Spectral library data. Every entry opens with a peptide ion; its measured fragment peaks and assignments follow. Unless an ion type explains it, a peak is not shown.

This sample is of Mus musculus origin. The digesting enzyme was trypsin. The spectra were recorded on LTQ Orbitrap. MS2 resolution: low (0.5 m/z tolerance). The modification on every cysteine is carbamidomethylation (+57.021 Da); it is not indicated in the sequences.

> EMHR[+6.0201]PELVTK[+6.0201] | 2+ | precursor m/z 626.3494
BEGIN PEAKS
617.5 = 100 parent-H2O++
998.5 = 12 b8
561.9 = 7 y9++
999.6 = 6 b8 M+1
980.5 = 4 b8-H2O
692.4 = 4 y6
786.5 = 3 b6
254.3 = 3 y2
1081.5 = 3 b9-H2O
560.4 = 3 b4
532.2 = 3 a4
899.6 = 3 b7
236.1 = 2 y2-H2O
466.4 = 2 y4
787.7 = 1 b6 M+1
END PEAKS
Match confidence: 0.99